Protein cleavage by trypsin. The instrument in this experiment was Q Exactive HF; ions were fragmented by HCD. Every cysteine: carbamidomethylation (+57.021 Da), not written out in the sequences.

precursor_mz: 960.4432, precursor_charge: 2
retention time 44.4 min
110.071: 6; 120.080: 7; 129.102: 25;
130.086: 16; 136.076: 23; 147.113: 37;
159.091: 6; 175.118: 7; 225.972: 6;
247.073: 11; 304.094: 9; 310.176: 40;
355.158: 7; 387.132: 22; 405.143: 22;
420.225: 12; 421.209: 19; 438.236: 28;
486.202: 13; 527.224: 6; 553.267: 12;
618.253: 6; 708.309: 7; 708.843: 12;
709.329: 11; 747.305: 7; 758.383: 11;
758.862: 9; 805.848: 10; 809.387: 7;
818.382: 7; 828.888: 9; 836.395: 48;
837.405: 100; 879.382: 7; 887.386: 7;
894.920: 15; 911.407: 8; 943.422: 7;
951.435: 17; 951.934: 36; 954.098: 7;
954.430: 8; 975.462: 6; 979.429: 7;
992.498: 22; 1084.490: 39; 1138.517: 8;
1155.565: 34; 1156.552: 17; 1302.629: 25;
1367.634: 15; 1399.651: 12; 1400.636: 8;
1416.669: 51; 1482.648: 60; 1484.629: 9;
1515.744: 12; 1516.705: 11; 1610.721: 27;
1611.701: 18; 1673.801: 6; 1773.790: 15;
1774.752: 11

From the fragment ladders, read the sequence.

Precursor record: m/z 960.4432 | charge 2+ | neutral mass 1918.872 Da.

y-ion series, C-terminus onward, starting at 19.018 (water plus a proton):
y1 147.113: +128.095 = K
y2 310.176: +163.063 = Y
y3 438.236: +128.060 = Q
y4 553.267: +115.031 = D
y6 836.395: +283.128 = a gap consistent with P + W
y7 992.498: +156.103 = R
y8 1155.565: +163.067 = Y
y9 1302.629: +147.064 = F
y10 1416.669: +114.040 = N
y11 1515.744: +99.075 = V
y13 1673.801: +158.057 = a gap consistent with A + S, or G + T
Step from the last y ion to MH+: 246.08 = a gap consistent with D + M

b series, N-terminal residue first, counted from a proton (1.007):
b2 247.073: +246.066 = a gap consistent with D + M
b3 304.094: +57.021 = G
b4 405.143: +101.049 = T
b6 618.253: +213.110 = a gap consistent with G + R, or N + V
b 1084.490: +466.237 = unidentified residues
b 1367.634: +283.144 = a gap consistent with P + W
b 1482.648: +115.014 = D
b 1610.721: +128.073 = Q
b 1773.790: +163.069 = Y
Step from the last b ion to MH+ less water: 128.08 = K

That gives [246.066]GTVNFYR[283.144]DQYK; these steps do not settle the rest.

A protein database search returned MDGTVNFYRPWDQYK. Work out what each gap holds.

The gap of 246.066 is MD, calculated 246.067.
The gap of 283.144 is PW, calculated 283.132.
Its calculated mass is 1918.867 Da, and the precursor gives 1918.872.

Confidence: near certain
Annotation: 147.113 (y(1) +K), 310.176 (y(2) +Y), 438.236 (y(3) +Q), 553.267 (y(4) +D), 836.395 (y(6) +PW), 992.498 (y(7) +R), 1155.565 (y(8) +Y), 1302.629 (y(9) +F), 1416.669 (y(10) +N), 708.843 (y(10)^2+), 1515.744 (y(11) +V), 758.383 (y(11)^2+), 1673.801 (y(13) +GT), 837.405 (y(13)^2+), 894.920 (y(14)^2+ +D), 247.073 (b(2) +MD), 304.094 (b(3) +G), 405.143 (b(4) +T), 618.253 (b(6) +VN), 1084.490 (b(9) +FYR), 1367.634 (b(11) +PW), 1482.648 (b(12) +D), 1610.721 (b(13) +Q), 805.848 (b(13)^2+), 1773.790 (b(14) +Y), 887.386 (b(14)^2+), 129.102 (y(1)-18), 130.086 (y(1)-17), 420.225 (y(3)-18), 421.209 (y(3)-17), 818.382 (y(6)-18), 975.462 (y(7)-17), 1138.517 (y(8)-17), 1399.651 (y(10)-17), 828.888 (y(13)-17^2+), 387.132 (b(4)-18), 486.202 (b(5)-18), 747.305 (b(7)-18), 951.435 (prec-18^2+), 951.934 (prec-17^2+), 527.224 (internal PWDQ), 120.080 (imm(F)), 136.076 (imm(Y)), 159.091 (imm(W))